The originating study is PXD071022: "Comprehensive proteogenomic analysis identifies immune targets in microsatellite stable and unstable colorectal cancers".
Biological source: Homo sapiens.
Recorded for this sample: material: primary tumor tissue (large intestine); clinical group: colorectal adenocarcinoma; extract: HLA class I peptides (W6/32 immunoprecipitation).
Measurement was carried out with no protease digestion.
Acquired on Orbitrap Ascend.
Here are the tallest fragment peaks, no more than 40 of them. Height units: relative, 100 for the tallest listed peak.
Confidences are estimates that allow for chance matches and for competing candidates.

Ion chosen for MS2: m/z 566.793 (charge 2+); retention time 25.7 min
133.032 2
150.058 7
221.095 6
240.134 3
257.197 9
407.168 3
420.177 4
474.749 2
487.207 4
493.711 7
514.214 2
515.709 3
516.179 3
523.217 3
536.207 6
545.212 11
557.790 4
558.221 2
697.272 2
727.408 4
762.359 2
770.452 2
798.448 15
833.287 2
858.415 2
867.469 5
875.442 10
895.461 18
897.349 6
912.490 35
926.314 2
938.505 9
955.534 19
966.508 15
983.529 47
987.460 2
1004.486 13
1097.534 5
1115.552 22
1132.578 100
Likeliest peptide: KEIREAANAM
P(correct): 99%
Elemental formula: C46H81N15O16S | Theoretical neutral mass: 1131.5706 Da | Species: Homo sapiens
Peak annotations: 150.058 y1, 221.095 y2, 240.134 b2-H2O, 557.790 prec-H2O++, 727.408 b6, 762.359 y7, 770.452 a7, 798.448 b7, 858.415 y8-NH3, 875.442 y8, 895.461 b8-NH3, 912.490 b8, 955.534 a9, 966.508 b9-NH3, 983.529 b9, 987.460 y9-NH3, 1004.486 y9, 1132.578 prec